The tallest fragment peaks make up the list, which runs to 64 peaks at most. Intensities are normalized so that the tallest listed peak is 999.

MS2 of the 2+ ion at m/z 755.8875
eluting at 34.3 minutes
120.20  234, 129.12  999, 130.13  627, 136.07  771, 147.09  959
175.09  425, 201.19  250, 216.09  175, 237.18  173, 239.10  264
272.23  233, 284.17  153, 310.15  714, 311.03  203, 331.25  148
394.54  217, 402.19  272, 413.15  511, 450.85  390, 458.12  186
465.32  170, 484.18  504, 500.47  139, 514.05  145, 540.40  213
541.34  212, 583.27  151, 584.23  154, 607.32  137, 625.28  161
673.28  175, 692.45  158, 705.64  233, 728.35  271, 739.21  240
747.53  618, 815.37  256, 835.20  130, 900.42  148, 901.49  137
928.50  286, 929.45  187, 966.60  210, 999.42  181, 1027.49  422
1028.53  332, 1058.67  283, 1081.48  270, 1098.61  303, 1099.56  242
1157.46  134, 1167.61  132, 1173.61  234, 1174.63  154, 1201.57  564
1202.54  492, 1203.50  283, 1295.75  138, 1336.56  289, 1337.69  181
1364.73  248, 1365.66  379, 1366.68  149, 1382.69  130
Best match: TNSEIRNIVACYK - 0.99
Chemical formula: C64H107N19O21S
Calculated monoisotopic mass: 1509.7610 Da
Intensity explained: 50%
Bonds covered: 9 of 12
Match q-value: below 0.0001
Observed mass: 1509.760 Da
Order taken from the database: T1-N2, S3-E4, R6-N7
Interpreted peaks:
120.20  234 [?], 129.12  999 [y1-H2O], 130.13  627 [?], 136.07  771 [Imm-Y], 147.09  959 [y1]
175.09  425 [?], 201.19  250 [?], 216.09  175 [b2], 237.18  173 [?], 239.10  264 [?]
272.23  233 [?], 284.17  153 [?], 310.15  714 [y2], 311.03  203 [?], 331.25  148 [?]
394.54  217 [?], 402.19  272 [?], 413.15  511 [y3], 450.85  390 [?], 458.12  186 [?]
465.32  170 [?], 484.18  504 [y4], 500.47  139 [?], 514.05  145 [?], 540.40  213 [y9^2+]
541.34  212 [?], 583.27  151 [y5], 584.23  154 [?], 607.32  137 [?], 625.28  161 [?]
673.28  175 [?], 692.45  158 [?], 705.64  233 [?], 728.35  271 [?], 739.21  240 [?]
747.53  618 [?], 815.37  256 [b7], 835.20  130 [?], 900.42  148 [a8], 901.49  137 [?]
928.50  286 [b8], 929.45  187 [b8 M+1], 966.60  210 [y8], 999.42  181 [?], 1027.49  422 [b9]
1028.53  332 [b9 M+1], 1058.67  283 [?], 1081.48  270 [b10-NH3], 1098.61  303 [b10], 1099.56  242 [b10 M+1]
1157.46  134 [?], 1167.61  132 [?], 1173.61  234 [a11], 1174.63  154 [?], 1201.57  564 [b11]
1202.54  492 [b11 M+1], 1203.50  283 [?], 1295.75  138 [y11], 1336.56  289 [?], 1337.69  181 [?]
1364.73  248 [b12], 1365.66  379 [?], 1366.68  149 [?], 1382.69  130 [?]

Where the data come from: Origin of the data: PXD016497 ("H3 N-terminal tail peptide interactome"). Sampled organism(s): Xenopus laevis. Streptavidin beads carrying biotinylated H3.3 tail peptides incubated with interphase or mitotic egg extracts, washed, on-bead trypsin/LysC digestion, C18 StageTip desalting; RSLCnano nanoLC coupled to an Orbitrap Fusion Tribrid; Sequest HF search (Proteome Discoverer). Sample details: material: egg extract; extract: biotinylated H3.3 N-terminal tail peptide pull-down, streptavidin beads. Peptides were generated by digestion with trypsin. Fragmentation was done with HCD. Fragment m/z values are accurate only to about 0.5.